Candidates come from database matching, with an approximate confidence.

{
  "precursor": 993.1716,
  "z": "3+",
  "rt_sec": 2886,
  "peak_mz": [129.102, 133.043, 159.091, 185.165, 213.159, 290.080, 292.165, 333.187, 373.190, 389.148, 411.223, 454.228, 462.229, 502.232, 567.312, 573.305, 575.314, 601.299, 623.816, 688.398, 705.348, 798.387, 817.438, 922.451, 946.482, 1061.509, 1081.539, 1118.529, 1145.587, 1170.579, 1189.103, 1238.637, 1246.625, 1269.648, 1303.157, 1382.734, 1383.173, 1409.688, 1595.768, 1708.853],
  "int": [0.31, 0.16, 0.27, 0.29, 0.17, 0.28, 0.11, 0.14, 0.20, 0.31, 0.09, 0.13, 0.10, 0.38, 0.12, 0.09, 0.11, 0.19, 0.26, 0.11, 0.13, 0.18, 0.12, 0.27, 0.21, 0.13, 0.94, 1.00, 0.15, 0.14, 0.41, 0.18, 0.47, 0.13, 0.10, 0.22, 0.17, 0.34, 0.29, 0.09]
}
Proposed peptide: LVC[Carbamidomethyl]EVSKPGAEVIWYKGDEEIIETGR
Confidence: very high, 99%
Next best: none close
Molecular formula: C132H209N33O43S | Share of listed intensity explained: 96% | Backbone bonds with an ion: 19 of 25 | Taxon: Homo sapiens
What each peak is: Imm-C(cam) (133.043) | Imm-W (159.091) | a2 (185.165) | b2 (213.159) | C[Carbamidomethyl]E internal (290.080) | YK internal (292.165) | y3 (333.187) | b3 (373.190) | VC[Carbamidomethyl]E internal (389.148) | PGAEV internal (454.228) | y4 (462.229) | b4 (502.232) | PGAEVI internal (567.312) | a5 (573.305) | y5 (575.314) | b5 (601.299) | y11(2+) (623.816) | y6 (688.398) | y12(2+) (705.348) | y13(2+) (798.387) | y7 (817.438) | y24(3+) (922.451) | y8 (946.482) | y9 (1061.509) | y19(2+) (1081.539) | y10 (1118.529) | y20(2+) (1145.587) | b11 (1170.579) | y21(2+) (1189.103) | y22(2+) (1238.637) | y11 (1246.625) | b12 (1269.648) | y23(2+) (1303.157) | b13 (1382.734) | y24(2+) (1383.173) | y12 (1409.688) | y13 (1595.768) | y14 (1708.853)

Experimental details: Taxonomy: Homo sapiens. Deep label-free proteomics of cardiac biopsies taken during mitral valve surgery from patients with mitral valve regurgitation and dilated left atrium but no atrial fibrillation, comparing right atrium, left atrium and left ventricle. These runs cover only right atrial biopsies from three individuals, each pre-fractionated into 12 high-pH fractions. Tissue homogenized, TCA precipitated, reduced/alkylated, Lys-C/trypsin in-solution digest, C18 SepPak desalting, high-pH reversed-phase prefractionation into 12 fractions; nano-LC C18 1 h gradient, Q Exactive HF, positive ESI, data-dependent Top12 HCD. Digestion: trypsin. Dissociation method: HCD.